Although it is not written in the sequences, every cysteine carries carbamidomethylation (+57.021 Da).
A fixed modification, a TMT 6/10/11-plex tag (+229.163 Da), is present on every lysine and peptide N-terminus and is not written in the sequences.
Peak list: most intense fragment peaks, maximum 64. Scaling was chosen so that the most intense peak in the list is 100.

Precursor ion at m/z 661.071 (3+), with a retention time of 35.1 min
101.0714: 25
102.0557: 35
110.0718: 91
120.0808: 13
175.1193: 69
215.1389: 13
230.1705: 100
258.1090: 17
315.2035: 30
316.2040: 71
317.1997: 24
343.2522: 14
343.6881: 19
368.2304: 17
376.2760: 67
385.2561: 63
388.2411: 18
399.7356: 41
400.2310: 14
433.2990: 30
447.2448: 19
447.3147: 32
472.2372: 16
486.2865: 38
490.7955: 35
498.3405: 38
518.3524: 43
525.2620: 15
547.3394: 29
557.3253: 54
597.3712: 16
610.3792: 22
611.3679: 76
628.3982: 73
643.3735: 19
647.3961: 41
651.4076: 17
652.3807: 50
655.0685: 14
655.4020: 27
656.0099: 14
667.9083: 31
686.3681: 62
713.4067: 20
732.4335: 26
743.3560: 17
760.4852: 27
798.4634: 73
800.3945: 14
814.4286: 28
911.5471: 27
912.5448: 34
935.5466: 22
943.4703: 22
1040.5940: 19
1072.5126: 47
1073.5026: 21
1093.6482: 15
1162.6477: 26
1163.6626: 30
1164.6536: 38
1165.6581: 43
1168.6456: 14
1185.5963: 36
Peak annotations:
- 376.2760: y1+ +K
- 447.3147: y2+ +A
- 518.3524: y3+ +A
- 647.3961: y4+ +E
- 760.4852: y5+ +L
- 490.7955: b4++
- 547.3394: b5++ +L
- 611.3679: b6++ +Q
- 667.9083: b7++ +L
- 732.4335: b8++ +E
- 557.3253: y8-NH3++
- 655.0685: precursor-H2O+++
- 655.4020: precursor-NH3+++
- 101.0714: immonium Q
- 102.0557: immonium E
- 230.1705: intact tag
Matches:
#1 KYTELQLEAAK: 0.99
Modifications: only the fixed ones | Calculated monoisotopic mass: 1980.1864 Da | Share of listed intensity explained: 31% | Cleavages seen: 7 of 10 | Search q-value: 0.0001 | Source protein: RNA binding motif protein 26 (Rbm26, D3ZRC3) | Location: 847-857 | Organism: Rattus norvegicus | Residues the ladder does not order: K1-E4
Another precursor seems to contribute: AGGAAEQEELHYIPIR/3 at m/z 661.69, with y1+ 175.1193, y3+ 385.2561, b4+ 486.2865, y4+ 498.3405, b6+ 686.3681, y6+ 798.4634, b7+ 814.4286, y7+ 911.5471, b8+ 943.4703, y8+ 1040.5940, b9+ 1072.5126, b10+ 1185.5963

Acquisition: The origin of the sample is Rattus norvegicus. Sample conditions: material: adenohypophysis; multiplexed conditions: negative control and GnRH (gonadorelin) treated. Digestion was done with trypsin. Fragment spectra were generated by HCD and measured on Q Exactive HF.